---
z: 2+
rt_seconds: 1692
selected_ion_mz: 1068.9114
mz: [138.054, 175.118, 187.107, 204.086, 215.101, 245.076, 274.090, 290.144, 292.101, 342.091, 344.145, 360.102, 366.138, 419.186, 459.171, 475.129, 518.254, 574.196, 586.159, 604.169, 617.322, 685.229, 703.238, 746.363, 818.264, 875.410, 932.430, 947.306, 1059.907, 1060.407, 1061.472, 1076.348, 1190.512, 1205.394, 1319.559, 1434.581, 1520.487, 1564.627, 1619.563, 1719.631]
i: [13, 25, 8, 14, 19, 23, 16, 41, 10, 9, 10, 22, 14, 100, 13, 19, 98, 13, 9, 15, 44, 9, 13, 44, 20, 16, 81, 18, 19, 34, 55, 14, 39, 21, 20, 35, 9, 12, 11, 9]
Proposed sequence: VDEDDEDEEEGEEVVEDR (99%)
Modifications: none | Chemical formula: C83H125N21O45 | Matched intensity: 89% | Bond coverage: 16 of 17 | Source protein: Amyloid beta precursor like protein 2 (APLP2, Q06481) | Position in protein: 254-271 | Taxon: Homo sapiens | Precursor neutral mass: 2135.808 Da
Annotation:
  419.186 y3+
  518.254 y4+
  932.430 y8+
  1061.472 y9+
  617.322 y5+
  746.363 y6+
  290.144 y2+
  1190.512 y10+
  1434.581 y12+
  1060.407 p-H2O++ isotope
  175.118 y1+
  245.076 internal DE
  360.102 internal DED
  1205.394 b10+
  1319.559 y11+
  818.264 b7+
  215.101 b2+
  475.129 internal DEDD
  1059.907 p-H2O++
  947.306 b8+
  875.410 y7+
  1076.348 b9+
  703.238 b6+
  459.171 b4+
  574.196 b5+
  1619.563 b14+
  344.145 b3+
  342.091 internal DED-H2O
  685.229 b6-H2O+
  1520.487 b13+
  187.107 a2+

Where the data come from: Sample: Homo sapiens. The study characterizes chondroitin sulfate linkage and heavy-chain cross-linkage region glycopeptides of the inter-alpha-trypsin inhibitor complex (bikunin) from human plasma, urine and cerebrospinal fluid. Tryptic glycopeptides were enriched by strong anion exchange with stepwise NaCl elution, partially depolymerized with chondroitinase ABC, and analyzed by LC-MS/MS under varying HCD conditions, including sodium adduct analysis and beta elimination. These are HCD spectra.